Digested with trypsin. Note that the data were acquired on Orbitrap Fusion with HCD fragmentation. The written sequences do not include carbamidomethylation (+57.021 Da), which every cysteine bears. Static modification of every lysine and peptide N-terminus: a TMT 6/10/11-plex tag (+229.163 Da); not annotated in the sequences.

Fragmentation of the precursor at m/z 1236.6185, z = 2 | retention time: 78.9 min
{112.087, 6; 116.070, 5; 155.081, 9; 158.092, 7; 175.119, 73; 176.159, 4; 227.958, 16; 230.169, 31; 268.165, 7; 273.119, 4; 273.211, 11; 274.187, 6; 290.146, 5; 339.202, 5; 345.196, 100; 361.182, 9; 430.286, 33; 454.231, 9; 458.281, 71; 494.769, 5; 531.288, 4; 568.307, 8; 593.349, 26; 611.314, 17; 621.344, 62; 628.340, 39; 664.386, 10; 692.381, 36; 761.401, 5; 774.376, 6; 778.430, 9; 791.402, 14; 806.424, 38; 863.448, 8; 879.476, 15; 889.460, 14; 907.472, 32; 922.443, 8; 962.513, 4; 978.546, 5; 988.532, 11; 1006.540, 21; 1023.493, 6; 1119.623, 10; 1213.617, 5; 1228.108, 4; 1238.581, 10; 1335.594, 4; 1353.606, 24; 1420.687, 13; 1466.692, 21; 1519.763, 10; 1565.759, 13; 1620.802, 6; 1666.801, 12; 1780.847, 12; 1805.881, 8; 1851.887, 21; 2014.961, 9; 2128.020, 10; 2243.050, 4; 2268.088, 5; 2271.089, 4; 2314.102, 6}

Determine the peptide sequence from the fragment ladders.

Precursor neutral mass is 2471.222 Da (m/z 1236.6185, charge state 2+).

Series: y; read from: C-terminus; start: water plus a proton (19.018):
y1 175.119: +156.101 = R
y2 290.146: +115.027 = D
y3 361.182: +71.036 = A
y5 531.288: +170.106 = perhaps A + V, or G + L/I (order unknown)
y6 628.340: +97.052 = P
y7 791.402: +163.062 = Y
y8 922.443: +131.041 = M
y9 1023.493: +101.050 = T
y? 1238.581: +215.088 = perhaps N + T, or Q + S (order unknown)
y? 1353.606: +115.025 = a mass that would fit D
y? 1466.692: +113.086 = L/I
y? 1565.759: +99.067 = V
y? 1666.801: +101.042 = T
y? 1780.847: +114.046 = N
y? 1851.887: +71.040 = A
y? 2014.961: +163.074 = Y
Gap from the last y ion to MH+: 457.27 = perhaps D + L/I, or E + V, or M + P, or N + N, after taking off the terminal +229.16 (order unknown)

b fragments, read from the N-terminus, starting with one proton (1.007):
b1 345.196: +344.189 = D with the terminal +229.16
b2 458.281: +113.085 = L/I
b3 621.344: +163.063 = Y
b4 692.381: +71.037 = A
b5 806.424: +114.043 = N
b6 907.472: +101.048 = T
b7 1006.540: +99.068 = V
b8 1119.623: +113.083 = L/I

Result: DLYANTVL(115.025 Da)(215.088 Da)TMYP(170.106 Da)ADR, incomplete where a mass is shown. Mass does not tell L from I, so L stands for either.

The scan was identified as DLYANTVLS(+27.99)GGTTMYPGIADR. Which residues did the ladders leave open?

Gap 115.025 -> S(+27.99) (115.027)
Gap 215.088 -> GGT (215.091)
Gap 170.106 -> GI (170.106)
The whole peptide comes to 2471.221 Da, against 2471.222 measured.

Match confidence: highly likely, 85%
Peak assignments:
m/z 112.087: imm R-NH3
m/z 155.081: int PG
m/z 158.092: y1-NH3+
m/z 175.119: y1+
m/z 230.169: cleaved tag
m/z 268.165: int PGI
m/z 273.119: y2-NH3+
m/z 290.146: y2+
m/z 339.202: int PGIA
m/z 345.196: b1+
m/z 361.182: y3+
m/z 430.286: a2+
m/z 454.231: int PGIAD
m/z 458.281: b2+
m/z 531.288: y5+
m/z 593.349: a3+
m/z 611.314: y6-NH3+
m/z 621.344: b3+
m/z 628.340: y6+
m/z 664.386: a4+
m/z 692.381: b4+
m/z 774.376: y7-NH3+
m/z 778.430: a5+
m/z 791.402: y7+
m/z 806.424: b5+
m/z 879.476: a6+
m/z 889.460: b6-H2O+
m/z 907.472: b6+
m/z 922.443: y8+
m/z 978.546: a7+
m/z 988.532: b7-H2O+
m/z 1006.540: b7+
m/z 1023.493: y9+
m/z 1119.623: b8+
m/z 1228.108: precursor-NH3++
m/z 1238.581: y12+
m/z 1335.594: y13-H2O+
m/z 1353.606: y13+
m/z 1466.692: y14+
m/z 1565.759: y15+
m/z 1666.801: y16+
m/z 1780.847: y17+
m/z 1851.887: y18+
m/z 2014.961: y19+
m/z 2128.020: y20+